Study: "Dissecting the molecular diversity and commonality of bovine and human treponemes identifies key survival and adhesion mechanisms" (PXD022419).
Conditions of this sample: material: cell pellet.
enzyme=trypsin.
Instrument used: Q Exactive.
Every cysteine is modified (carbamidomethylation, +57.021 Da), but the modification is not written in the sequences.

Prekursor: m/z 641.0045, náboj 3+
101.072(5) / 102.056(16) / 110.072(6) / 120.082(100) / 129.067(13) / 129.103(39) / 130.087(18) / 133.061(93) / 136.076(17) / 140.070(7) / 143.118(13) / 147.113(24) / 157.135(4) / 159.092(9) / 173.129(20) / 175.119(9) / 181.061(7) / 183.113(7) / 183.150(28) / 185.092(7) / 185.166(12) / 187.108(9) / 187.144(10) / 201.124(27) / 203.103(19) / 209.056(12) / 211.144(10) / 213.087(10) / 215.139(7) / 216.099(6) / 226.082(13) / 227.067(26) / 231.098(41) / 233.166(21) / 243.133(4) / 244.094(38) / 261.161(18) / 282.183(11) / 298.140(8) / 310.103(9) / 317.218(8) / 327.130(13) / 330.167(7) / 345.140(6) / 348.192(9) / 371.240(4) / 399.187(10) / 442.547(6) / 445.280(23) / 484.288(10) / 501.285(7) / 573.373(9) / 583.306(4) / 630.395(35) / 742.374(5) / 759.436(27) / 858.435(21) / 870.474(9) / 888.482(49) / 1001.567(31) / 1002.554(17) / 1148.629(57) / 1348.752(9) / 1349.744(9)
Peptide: DQTEVSLFLEEGKGAGIK [99%]
Theoretical neutral mass: 1919.9840 Da
Precursor mass error: +4.0 ppm
Explained intensity: 69%
Bond coverage: 12 of 17
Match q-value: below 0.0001
From protein: DUF342 domain-containing protein (FUT82_06145, A0A0B7GQR1)
Observed mass: 1919.992 Da
Residues the ladder does not order: D1-Q2, E4-V5, S6-L7, G14-A15, G16-I17
Interpreted peaks:
immonium F: 120.082
y11: 1148.629
y9: 888.482
internal TE: 231.098
y1-H2O: 129.103
b2: 244.094
y7: 630.395
y10: 1001.567
internal SL: 201.124
y8: 759.436
b2-NH3: 227.067
y1: 147.113
y5: 445.280
internal LF-CO: 233.166
internal SL-CO: 173.129
internal TE-CO: 203.103
y1-NH3: 130.087
internal LF: 261.161
immonium E: 102.056
b3-H2O: 327.130
internal GA: 129.067
b2-H2O: 226.082
internal TE-H2O: 213.087
y13 iso1: 1349.744
y6: 573.373
internal VS: 187.108
y9-H2O: 870.474
y13: 1348.752
internal SLF: 348.192
y3: 317.218
internal TEV: 330.167
internal LE-CO: 215.139
y10++: 501.285
internal SL-H2O: 183.113
b3: 345.140
a2: 216.099
immonium Q: 101.072
internal LE: 243.133